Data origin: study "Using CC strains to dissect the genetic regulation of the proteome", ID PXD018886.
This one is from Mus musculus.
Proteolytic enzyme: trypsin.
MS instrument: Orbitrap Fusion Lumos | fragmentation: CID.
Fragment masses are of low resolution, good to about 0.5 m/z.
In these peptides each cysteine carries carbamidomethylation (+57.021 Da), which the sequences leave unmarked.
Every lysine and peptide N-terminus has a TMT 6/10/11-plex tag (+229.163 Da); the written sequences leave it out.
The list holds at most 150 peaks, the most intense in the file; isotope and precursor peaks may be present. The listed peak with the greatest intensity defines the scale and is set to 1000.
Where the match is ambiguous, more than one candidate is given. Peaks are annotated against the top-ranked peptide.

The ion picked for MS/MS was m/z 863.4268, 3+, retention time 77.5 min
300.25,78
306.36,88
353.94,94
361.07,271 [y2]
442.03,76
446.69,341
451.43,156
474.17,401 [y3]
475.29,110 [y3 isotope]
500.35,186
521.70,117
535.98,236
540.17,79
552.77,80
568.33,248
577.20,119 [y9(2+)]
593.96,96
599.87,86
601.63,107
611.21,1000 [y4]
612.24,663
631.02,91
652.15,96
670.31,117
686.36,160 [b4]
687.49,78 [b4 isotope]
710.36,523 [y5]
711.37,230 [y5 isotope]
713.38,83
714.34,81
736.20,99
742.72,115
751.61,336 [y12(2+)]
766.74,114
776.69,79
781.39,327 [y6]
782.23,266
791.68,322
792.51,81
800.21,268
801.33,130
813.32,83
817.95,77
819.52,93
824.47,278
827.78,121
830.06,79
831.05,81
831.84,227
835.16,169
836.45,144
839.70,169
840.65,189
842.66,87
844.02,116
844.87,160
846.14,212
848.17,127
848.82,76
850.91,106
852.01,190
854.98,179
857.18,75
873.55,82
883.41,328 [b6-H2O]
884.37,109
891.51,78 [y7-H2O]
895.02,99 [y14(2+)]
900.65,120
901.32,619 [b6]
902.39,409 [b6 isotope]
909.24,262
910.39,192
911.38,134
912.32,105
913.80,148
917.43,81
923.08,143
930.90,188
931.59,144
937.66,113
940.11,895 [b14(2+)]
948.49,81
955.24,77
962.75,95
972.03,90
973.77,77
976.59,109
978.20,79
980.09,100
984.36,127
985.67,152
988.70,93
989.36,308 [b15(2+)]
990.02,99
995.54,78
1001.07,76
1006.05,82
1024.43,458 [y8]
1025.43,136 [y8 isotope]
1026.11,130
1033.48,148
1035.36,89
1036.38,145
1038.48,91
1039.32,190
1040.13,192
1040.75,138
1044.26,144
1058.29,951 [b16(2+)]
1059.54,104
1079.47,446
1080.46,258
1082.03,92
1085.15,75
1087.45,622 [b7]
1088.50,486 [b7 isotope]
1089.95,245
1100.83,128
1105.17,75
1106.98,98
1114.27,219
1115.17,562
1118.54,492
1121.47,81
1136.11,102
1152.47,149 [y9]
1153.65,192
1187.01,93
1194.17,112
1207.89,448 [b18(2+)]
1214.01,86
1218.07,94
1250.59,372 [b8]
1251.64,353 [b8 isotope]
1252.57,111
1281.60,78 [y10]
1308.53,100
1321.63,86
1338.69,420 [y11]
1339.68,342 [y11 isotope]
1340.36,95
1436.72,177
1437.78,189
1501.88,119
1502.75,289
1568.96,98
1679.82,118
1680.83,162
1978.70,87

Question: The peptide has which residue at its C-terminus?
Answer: R, arginine.

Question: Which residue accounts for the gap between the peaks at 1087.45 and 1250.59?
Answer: The peaks are 163.14 apart, matching tyrosine (Y) with residue mass 163.06.

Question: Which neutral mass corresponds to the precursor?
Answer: It comes to 2587.259 Da, via (m/z − 1.00728) × 3.

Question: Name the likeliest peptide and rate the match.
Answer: VGNWNTWYGEQDQAVHLWR
Chance of being right: 99%

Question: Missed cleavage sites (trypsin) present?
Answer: Zero missed sites.